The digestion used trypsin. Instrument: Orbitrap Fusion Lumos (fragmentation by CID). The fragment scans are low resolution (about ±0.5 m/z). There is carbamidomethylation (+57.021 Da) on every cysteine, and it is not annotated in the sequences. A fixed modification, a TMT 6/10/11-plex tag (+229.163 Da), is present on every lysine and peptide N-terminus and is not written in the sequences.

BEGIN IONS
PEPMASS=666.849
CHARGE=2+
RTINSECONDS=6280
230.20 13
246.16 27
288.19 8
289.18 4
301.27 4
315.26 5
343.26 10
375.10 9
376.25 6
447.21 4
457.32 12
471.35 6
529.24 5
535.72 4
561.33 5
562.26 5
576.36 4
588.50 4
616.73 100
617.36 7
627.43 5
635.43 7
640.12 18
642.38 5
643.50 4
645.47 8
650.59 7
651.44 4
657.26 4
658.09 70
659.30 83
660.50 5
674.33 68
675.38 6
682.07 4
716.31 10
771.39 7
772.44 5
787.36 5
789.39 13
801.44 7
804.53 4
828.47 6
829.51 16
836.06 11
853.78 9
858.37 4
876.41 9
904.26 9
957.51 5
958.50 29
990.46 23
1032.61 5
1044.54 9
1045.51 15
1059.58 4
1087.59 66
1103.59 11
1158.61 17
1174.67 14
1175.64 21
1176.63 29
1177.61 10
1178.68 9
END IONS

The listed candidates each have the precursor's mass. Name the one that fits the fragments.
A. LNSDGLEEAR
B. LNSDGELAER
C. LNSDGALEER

A
Count the b and y ions that match: 15 for A, 12 for B and 11 for C.

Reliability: very strong
Peak labels: 246.16 y2, 375.10 y3, 617.36 y5, 674.33 y6, 789.39 y7, 876.41 y8, 990.46 y9, 343.26 b1, 457.32 b2, 659.30 b4, 716.31 b5, 829.51 b6, 958.50 b7, 1087.59 b8, 1158.61 b9, 657.26 y6-NH3, 771.39 y7-H2O, 858.37 y8-H2O, 642.38 b4-NH3, 315.26 a1, 801.44 a6, 1059.58 a8, 658.09 precursor-H2O++, 675.38 y6 isotope